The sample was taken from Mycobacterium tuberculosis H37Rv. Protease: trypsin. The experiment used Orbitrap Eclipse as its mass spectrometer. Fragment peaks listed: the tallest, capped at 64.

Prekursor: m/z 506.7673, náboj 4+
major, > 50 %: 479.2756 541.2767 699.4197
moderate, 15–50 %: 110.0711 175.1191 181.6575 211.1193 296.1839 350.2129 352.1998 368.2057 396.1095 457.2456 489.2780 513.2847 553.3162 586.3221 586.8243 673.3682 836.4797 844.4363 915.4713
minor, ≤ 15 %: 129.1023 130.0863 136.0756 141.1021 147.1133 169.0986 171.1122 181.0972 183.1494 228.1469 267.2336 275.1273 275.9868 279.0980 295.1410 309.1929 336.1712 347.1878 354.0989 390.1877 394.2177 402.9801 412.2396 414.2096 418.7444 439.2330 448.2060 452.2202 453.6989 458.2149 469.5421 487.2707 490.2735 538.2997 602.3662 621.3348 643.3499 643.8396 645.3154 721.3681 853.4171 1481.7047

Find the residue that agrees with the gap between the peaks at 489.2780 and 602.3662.
Taking the difference yields 113.0882, in agreement with leucine or isoleucine (L/I), residue mass 113.0841.

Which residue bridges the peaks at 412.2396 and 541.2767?
Difference 129.0371, in line with glutamate (E) (residue mass 129.0426).

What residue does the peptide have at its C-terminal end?
Arginine, i.e. R.

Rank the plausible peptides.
{"ARPSEPTNPTHHPISQVR": 0.99}

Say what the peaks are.
mz,ion
175.1191,y1
489.2780,y4
602.3662,y5
699.4197,y6
350.2129,y6(2+)
836.4797,y7
418.7444,y7(2+)
487.2707,y8(2+)
586.3221,y10(2+)
643.3499,y11(2+)
228.1469,b2
412.2396,b4
541.2767,b5
853.4171,b8
211.1193,b2-17
394.2177,b4-18
721.3681,b7-18
513.2847,a5
336.1712,int. PTH
110.0711,H immonium
586.8243,y10(2+) iso1

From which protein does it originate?
DUF6542 domain-containing protein (Rv1111c, O86351), residues 269 to 286.

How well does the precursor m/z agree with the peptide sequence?
The m/z should be 506.7660 in theory, so the error is +2.6 ppm.

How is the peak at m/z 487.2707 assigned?
m/z 487.2707 is identified as y8(2+), representing the last 8 residues (HHPISQVR), charge 2+.

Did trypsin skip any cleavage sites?
Missed cleavages: none.